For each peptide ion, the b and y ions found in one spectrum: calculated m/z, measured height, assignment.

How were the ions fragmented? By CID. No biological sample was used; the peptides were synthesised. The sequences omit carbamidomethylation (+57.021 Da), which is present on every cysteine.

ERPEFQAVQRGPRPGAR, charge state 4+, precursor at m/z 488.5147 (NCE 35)
<pre>
152.092;1 "y3^2+"
175.119;2 "y1"
186.115;1 "y5^3+"
192.106;1 "b3^2+"
200.619;1 "y4^2+"
218.466;1 "y6^3+"
246.156;1 "y2"
286.151;6 "b2"
289.507;1 "y8^3+"
303.178;1 "y3"
327.196;2 "y6^2+"
332.193;1 "y9^3+"
355.706;6 "y7^2+"
365.216;3 "y10^3+"
383.204;3 "b3"
388.895;3 "y11^3+"
394.190;2 "b6^2+"
400.230;14 "y4"
414.551;1 "b10^3+"
429.709;3 "b7^2+"
431.581;3 "y12^3+"
433.558;1 "b11^3+"
433.757;1 "y8^2+"
465.909;2 "b12^3+"
480.604;47 "y13^3+"
497.786;1 "y9^2+"
512.246;15 "b4"
517.943;19 "b13^3+"
523.618;4 "y14^3+"
543.272;1 "b9^2+"
547.320;1 "y10^2+"
550.294;9 "b14^3+"
555.969;100 "y15^3+"
556.331;100 "y5"
569.301;1 "b15^3+"
582.839;3 "y11^2+"
592.980;8 "b16^3+"
621.323;3 "b10^2+"
646.868;2 "y12^2+"
649.834;2 "b11^2+"
653.384;1 "y6"
659.315;6 "b5"
710.406;1 "y7"
776.411;2 "b13^2+"
784.924;1 "y14^2+"
787.373;2 "b6"
824.937;1 "b14^2+"
833.450;1 "y15^2+"
853.448;1 "b15^2+"
858.410;2 "b7"
866.507;1 "y8"
888.966;1 "b16^2+"
957.479;1 "b8"
1085.537;1 "b9"
</pre>

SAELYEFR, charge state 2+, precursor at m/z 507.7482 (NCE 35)
<pre>
159.076;12 "b2"
175.119;5 "y1"
288.119;29 "b3"
307.650;3 "y4^2+"
322.187;25 "y2"
364.192;1 "y5^2+"
401.203;39 "b4"
428.714;23 "y6^2+"
451.230;35 "y3"
464.232;4 "y7^2+"
564.266;16 "b5"
614.293;100 "y4"
693.309;9 "b6"
727.377;50 "y5"
840.377;7 "b7"
856.420;43 "y6"
927.457;1 "y7"
</pre>

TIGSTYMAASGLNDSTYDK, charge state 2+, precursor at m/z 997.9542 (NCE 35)
<pre>
359.193;1 "b4"
425.203;7 "y3"
460.240;3 "b5"
526.251;7 "y4"
550.249;1 "y10^2+"
613.283;13 "y5"
621.286;1 "y12^2+"
623.304;4 "b6"
728.310;12 "y6"
754.344;5 "b7"
768.338;2 "y14^2+"
818.862;1 "y15^2+"
825.381;7 "b8"
842.353;42 "y7"
862.378;4 "y16^2+"
890.888;10 "y17^2+"
896.418;6 "b9"
947.430;18 "y18^2+"
955.437;22 "y8"
983.450;8 "b10"
1012.458;75 "y9"
1040.472;2 "b11"
1099.490;100 "y10"
1153.556;11 "b12"
1170.527;73 "y11"
1241.564;62 "y12"
1267.599;4 "b13"
1372.605;38 "y13"
1382.626;6 "b14"
1469.658;3 "b15"
1535.668;15 "y14"
1570.705;2 "b16"
1636.716;6 "y15"
1723.748;1 "y16"
1733.769;2 "b17"
1780.769;3 "y17"
1848.796;4 "b18"
</pre>